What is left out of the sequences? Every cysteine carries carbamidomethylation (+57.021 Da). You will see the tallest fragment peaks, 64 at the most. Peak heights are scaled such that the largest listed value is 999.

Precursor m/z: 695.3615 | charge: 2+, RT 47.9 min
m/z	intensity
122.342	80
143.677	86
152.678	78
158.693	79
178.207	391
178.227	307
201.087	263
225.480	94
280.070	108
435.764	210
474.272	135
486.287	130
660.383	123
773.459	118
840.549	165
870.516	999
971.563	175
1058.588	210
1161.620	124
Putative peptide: AEMSTPLSVK[GG]GR
Est. probability: 0.99
Modifications: a diglycine remnant of ubiquitin on K10
Molecular formula: C57H100N18O20S
Theoretical neutral mass: 1388.7082 Da
Explained intensity: 61%
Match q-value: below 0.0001
Protein's organism: Homo sapiens
Measured neutral mass: 1388.708 Da
Order not fixed by the main ion series: A1-E2, S8-V9, K10-R12
Explained peaks:
870.52 → y7+
201.09 → b2+
435.76 → y7++
1058.59 → y9+
971.56 → y8+
474.27 → y3+
486.29 → y8++
660.38 → y5+
773.46 → y6+

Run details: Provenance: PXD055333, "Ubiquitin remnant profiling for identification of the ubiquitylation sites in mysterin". Organism of origin: Homo sapiens. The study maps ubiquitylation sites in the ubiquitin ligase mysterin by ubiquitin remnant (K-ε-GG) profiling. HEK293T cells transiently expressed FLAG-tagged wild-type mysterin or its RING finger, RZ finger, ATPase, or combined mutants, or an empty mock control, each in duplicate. The sample: strain: HEK293T; material: cells; genotype: mysterin RING finger mutant (H4014N) overexpression; extract: K-ε-GG ubiquitin remnant peptide enrichment. Protease for the digest: trypsin. Recorded with HCD fragmentation (instrument: Orbitrap Fusion Lumos).